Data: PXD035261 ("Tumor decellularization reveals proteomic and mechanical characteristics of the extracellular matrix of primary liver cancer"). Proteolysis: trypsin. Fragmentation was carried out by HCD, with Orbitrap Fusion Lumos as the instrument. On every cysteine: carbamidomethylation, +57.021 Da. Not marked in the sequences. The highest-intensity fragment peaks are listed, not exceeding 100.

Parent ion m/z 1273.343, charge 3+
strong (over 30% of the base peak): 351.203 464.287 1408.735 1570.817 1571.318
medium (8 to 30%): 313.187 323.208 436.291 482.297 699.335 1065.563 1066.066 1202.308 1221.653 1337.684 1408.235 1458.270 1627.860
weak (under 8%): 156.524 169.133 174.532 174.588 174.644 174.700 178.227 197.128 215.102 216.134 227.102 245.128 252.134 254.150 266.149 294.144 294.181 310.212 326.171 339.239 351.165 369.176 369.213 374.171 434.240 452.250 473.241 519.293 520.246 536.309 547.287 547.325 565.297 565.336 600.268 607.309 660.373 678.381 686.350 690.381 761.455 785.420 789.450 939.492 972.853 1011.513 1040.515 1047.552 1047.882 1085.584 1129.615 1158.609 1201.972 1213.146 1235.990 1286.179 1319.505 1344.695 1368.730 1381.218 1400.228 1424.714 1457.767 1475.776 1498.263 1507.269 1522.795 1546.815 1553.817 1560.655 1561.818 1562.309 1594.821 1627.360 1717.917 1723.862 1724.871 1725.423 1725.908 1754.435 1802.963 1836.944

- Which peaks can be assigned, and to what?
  {"294.181": "y2", "607.309": "y5", "1040.515": "y8", "1337.684": "y11", "1424.714": "y12", "1594.821": "y14", "1723.862": "y15", "1836.944": "y16", "1065.563": "y19++", "1129.615": "y20++", "1221.653": "y22++", "1286.179": "y23++", "1408.235": "y25++", "1457.767": "y26++", "1570.817": "y28++", "1627.360": "y29++", "1725.423": "y31++", "1201.972": "y33+++", "215.102": "b2", "369.176": "b4", "565.297": "b6", "678.381": "b7", "1213.146": "y22-NH3++", "1561.818": "y28-H2O++", "1562.309": "y28-NH3++", "294.144": "b3-H2O", "351.165": "b4-H2O", "547.287": "b6-H2O", "660.373": "b7-H2O", "252.134": "PGP internal", "254.150": "GPV internal", "310.212": "PVI internal", "313.187": "PSK internal", "323.208": "KPP internal", "326.171": "PEV internal", "351.203": "PGPV internal", "374.171": "PFE internal", "464.287": "PGPVI internal", "473.241": "EVPF internal", "536.309": "PVIPE internal", "686.350": "PFEPSK internal", "699.335": "PEVPFE internal", "1066.066": "y19++ 13C", "1408.735": "y25++ 13C", "1458.270": "y26++ 13C", "1571.318": "y28++ 13C", "1627.860": "y29++ 13C", "1724.871": "y15 13C"}

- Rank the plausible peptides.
  [Acetyl]-ATPGPVIPEVPFEPSKPPVIEGLSPTVYRNPESFK, 99%